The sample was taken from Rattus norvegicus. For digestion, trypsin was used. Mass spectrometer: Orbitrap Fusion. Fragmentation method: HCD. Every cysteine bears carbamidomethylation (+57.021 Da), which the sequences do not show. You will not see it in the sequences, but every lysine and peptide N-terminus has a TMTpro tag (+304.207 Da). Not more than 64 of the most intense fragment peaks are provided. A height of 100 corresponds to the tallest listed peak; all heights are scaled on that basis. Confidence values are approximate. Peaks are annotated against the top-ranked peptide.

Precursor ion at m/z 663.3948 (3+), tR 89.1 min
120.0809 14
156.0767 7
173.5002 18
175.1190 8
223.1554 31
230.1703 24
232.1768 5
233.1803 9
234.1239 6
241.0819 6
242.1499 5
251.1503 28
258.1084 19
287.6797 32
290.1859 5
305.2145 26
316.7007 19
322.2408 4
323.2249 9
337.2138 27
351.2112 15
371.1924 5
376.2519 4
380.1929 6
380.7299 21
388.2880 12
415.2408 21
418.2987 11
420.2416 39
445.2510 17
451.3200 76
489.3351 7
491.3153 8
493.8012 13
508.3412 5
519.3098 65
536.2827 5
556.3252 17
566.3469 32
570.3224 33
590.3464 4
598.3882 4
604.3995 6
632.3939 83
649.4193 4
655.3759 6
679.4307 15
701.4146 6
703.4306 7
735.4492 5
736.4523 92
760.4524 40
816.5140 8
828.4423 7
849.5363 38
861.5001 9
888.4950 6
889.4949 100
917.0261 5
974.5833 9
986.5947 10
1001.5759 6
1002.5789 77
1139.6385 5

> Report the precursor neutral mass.
It comes to 1987.163 Da, via (m/z − 1.00728) × 3.

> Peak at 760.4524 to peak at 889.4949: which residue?
Observed difference: 129.0425. Matching residue: glutamate (E). Residue mass: 129.0426.

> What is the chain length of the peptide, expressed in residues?
Length: 12 residues.

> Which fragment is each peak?
451.3200 (y(1)+), 566.3469 (y(2)+), 679.4307 (y(3)+), 736.4523 (y(4)+), 849.5363 (y(5)+), 986.5947 (y(6)+), 493.8012 (y(6)++), 420.2416 (b(1)+), 519.3098 (b(2)+), 632.3939 (b(3)+), 760.4524 (b(4)+), 889.4949 (b(5)+), 1002.5789 (b(6)+), 1139.6385 (b(7)+), 570.3224 (b(7)++), 655.3759 (b(9)++), 491.3153 (a(2)+), 604.3995 (a(3)+), 861.5001 (a(5)+), 974.5833 (a(6)+), 223.1554 (internal LH-CO), 242.1499 (internal IQ), 251.1503 (internal LH), 258.1084 (internal QE), 371.1924 (internal IQE), 380.1929 (internal ELH), 305.2145 (whole tag)

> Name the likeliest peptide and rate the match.
DVIQELHIGLDK
Reliability: very strong
Close rivals: -

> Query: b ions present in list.
b1, b2, b3, b4, b5, b6, b7 and b9.

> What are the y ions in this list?
y1, y2, y3, y4, y5 and y6.